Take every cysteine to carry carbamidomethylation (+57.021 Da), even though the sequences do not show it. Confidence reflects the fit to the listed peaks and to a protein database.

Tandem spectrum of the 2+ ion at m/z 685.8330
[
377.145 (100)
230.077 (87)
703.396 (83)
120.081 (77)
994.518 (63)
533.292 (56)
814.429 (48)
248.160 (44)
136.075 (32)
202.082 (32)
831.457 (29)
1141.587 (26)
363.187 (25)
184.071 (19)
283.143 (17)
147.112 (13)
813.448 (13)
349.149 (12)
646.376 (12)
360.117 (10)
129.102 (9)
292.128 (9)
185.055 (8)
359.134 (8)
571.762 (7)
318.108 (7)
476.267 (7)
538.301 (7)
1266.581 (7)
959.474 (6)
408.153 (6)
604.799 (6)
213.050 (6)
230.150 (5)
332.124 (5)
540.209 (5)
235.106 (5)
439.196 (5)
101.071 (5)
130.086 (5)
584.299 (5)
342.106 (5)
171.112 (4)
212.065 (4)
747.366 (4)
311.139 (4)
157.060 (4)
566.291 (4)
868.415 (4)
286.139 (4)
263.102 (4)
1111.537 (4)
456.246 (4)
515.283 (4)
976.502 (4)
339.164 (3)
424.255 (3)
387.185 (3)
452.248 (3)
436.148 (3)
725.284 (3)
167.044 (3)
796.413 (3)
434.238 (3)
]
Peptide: NDFYQGIGLDTK [high]
Mass error: +0.0 ppm | Share of listed intensity explained: 87% | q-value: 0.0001 | Source protein: magnesium-protoporphyrin IX monomethyl ester (oxidative) cyclase (AXG93_3884s1390, A0A176WAM2) | Position in protein: 308-319 | Observed mass: 1369.651 Da
Peak identities:
101.07  imm Q
120.08  imm F
129.10  y1-H2O
130.09  y1-NH3
136.08  imm Y
147.11  y1
171.11  internal GI
202.08  a2
212.07  b2-H2O
213.05  b2-NH3
230.08  b2
230.15  y2-H2O
235.11  internal DF-CO
248.16  y2
263.10  internal DF
283.14  internal FY-CO
286.14  internal GLD
292.13  internal YQ
311.14  internal FY
349.15  a3
359.13  b3-H2O
360.12  b3-NH3
363.19  y3
377.15  b3
387.19  internal GLDT
439.20  internal FYQ
476.27  y4
515.28  y5-H2O
533.29  y5
540.21  b4
646.38  y6
703.40  y7
725.28  b6
813.45  y8-H2O
814.43  y8-NH3
831.46  y8
976.50  y9-H2O
994.52  y9
1141.59  y10

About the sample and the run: The origin of the sample is Marchantia polymorpha. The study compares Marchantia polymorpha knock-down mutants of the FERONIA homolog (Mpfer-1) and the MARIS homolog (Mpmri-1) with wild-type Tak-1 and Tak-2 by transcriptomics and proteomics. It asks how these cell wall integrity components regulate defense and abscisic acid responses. Sample details: run type: fraction series; material: thallus with rhizoids; pooled conditions: Tak-1, Tak-2, Mpfer-1, Mpmri-1; extract: strong cation exchange fractionation; fraction: SCX fraction 5. Digestion enzyme: trypsin. The fragmentation method was HCD, and the measurements were made on Q Exactive Plus.